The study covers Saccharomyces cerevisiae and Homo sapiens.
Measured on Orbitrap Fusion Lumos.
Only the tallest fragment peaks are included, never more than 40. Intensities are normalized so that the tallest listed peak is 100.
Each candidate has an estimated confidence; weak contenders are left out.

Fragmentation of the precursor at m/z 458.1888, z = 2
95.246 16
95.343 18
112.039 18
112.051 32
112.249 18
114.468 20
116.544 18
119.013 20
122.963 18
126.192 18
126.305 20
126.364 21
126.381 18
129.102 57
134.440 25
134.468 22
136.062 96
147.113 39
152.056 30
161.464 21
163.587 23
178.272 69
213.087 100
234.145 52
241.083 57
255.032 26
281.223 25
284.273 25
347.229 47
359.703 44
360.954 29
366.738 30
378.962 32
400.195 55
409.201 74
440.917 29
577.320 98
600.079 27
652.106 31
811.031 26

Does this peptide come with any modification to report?
Yes, modified as follows: acetylation on the N-terminus and phosphorylation on S1.

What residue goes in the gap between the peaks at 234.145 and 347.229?
Subtraction gives 113.084, which matches the residue mass of leucine or isoleucine (L/I) (113.084).

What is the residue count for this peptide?
It has 7 residues.

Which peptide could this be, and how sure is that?
(ac)-S(ph)ETELSK
Confidence: 98%
Also possible: none found

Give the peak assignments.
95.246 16 unassigned
95.343 18 unassigned
112.039 18 unassigned
112.051 32 unassigned
112.249 18 unassigned
114.468 20 unassigned
116.544 18 unassigned
119.013 20 unassigned
122.963 18 unassigned
126.192 18 unassigned
126.305 20 unassigned
126.364 21 unassigned
126.381 18 unassigned
129.102 57 y1-H2O+
134.440 25 unassigned
134.468 22 unassigned
136.062 96 unassigned
147.113 39 y1+
152.056 30 unassigned
161.464 21 unassigned
163.587 23 unassigned
178.272 69 unassigned
213.087 100 unassigned
234.145 52 y2+
241.083 57 b2-H3PO4+
255.032 26 unassigned
281.223 25 unassigned
284.273 25 unassigned
347.229 47 y3+
359.703 44 unassigned
360.954 29 unassigned
366.738 30 unassigned
378.962 32 unassigned
400.195 55 unassigned
409.201 74 prec-H3PO4++
440.917 29 unassigned
577.320 98 y5+
600.079 27 unassigned
652.106 31 unassigned
811.031 26 unassigned

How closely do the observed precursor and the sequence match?
Calc. m/z 458.1890, error -0.4 ppm.

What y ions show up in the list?
y1, y2, y3 and y5.

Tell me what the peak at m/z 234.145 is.
The peak at m/z 234.145 is assigned to y2+, which represents the last 2 residues (SK), charge 1+.